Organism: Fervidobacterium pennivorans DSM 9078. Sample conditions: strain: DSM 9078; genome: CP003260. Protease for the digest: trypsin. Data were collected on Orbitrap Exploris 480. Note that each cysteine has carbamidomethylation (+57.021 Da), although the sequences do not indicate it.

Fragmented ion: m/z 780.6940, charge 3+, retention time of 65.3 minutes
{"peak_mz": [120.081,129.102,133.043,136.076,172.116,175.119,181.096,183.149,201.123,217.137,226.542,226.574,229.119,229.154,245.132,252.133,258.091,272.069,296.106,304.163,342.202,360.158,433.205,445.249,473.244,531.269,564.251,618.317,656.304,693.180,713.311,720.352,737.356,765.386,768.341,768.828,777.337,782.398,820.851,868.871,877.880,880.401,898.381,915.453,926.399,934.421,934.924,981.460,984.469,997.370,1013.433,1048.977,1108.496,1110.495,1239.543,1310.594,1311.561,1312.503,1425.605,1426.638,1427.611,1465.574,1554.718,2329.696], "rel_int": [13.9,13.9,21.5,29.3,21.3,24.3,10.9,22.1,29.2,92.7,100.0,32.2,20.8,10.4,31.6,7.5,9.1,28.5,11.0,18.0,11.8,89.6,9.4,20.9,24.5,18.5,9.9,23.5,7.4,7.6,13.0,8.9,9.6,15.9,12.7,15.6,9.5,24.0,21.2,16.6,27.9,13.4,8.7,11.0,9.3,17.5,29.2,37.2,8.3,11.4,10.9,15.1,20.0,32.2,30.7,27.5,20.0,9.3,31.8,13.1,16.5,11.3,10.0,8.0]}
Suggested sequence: MLDIINSQDAEESEFGKEER [99%]
Modifications: none | Molecular formula: C97H154N26O39S | Matched intensity: 56% | Protein: Leucine--tRNA ligase (leuS, H9U9L7) | Precursor neutral mass: 2339.060 Da | Residues whose order the peaks leave open: M1-L2, S13-E14, G16-K17
Annotation: 175.12 [y1], 304.16 [y2], 433.21 [y3], 618.32 [y5], 765.39 [y6], 981.46 [y8], 1110.50 [y9], 1239.54 [y10], 1310.59 [y11], 1425.61 [y12], 713.31 [y12++], 777.34 [y13++], 820.85 [y14++], 877.88 [y15++], 934.42 [y16++], 245.13 [b2], 360.16 [b3], 473.24 [b4], 915.45 [b8], 768.34 [y13-H2O++], 768.83 [y13-NH3++], 868.87 [y15-H2O++], 217.14 [a2], 445.25 [a4], 201.12 [int(LD-CO)], 229.12 [int(LD)], 342.20 [int(LDI)], 120.08 [immonium F], 934.92 [y16++ iso1]